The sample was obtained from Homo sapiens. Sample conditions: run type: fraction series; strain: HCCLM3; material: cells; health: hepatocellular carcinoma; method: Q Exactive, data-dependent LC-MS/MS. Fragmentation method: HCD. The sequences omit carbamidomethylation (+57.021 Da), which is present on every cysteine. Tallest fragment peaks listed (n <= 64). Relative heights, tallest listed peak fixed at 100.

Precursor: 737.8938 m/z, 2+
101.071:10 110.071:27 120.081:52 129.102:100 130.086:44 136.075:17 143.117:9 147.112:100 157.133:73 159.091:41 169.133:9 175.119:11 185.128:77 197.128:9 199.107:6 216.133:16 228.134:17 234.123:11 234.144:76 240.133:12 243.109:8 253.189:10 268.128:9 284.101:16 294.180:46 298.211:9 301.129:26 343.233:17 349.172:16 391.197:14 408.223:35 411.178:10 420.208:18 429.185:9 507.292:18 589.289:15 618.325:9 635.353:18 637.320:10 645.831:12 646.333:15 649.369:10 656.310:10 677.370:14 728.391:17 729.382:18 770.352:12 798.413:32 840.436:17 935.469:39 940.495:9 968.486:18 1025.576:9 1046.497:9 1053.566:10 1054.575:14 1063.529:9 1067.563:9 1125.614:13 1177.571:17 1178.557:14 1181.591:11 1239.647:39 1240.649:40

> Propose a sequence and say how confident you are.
{"ALLNQHYQVNFK": "99%"}

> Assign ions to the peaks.
101.071 immonium Q
110.071 immonium H
120.081 immonium F
129.102 y1-H2O
130.086 y1-NH3
136.075 immonium Y
147.112 y1
157.133 a2
185.128 b2
228.134 int. LN
243.109 int. NQ
294.180 y2
298.211 b3
301.129 int. HY
391.197 y3-NH3
408.223 y3
429.185 int. QHY
507.292 y4
589.289 y9^2+
618.325 y5-NH3
635.353 y5
637.320 y10-NH3^2+
645.831 y10^2+
646.333 y10^2+ isotope
677.370 b6
729.382 p-NH3^2+
798.413 y6
840.436 b7
935.469 y7
940.495 a8
968.486 b8
1046.497 y8-NH3
1063.529 y8
1067.563 b9
1177.571 y9
1181.591 b10

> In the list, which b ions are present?
b2, b3, b6, b7, b8, b9 and b10.

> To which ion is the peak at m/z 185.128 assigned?
The identity of the m/z 185.128 peak is b2: the first 2 residues (AL), charge 1+.

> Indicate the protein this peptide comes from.
Bifunctional glutamate/proline--tRNA ligase (EPRS1, P07814), residues 218 to 229.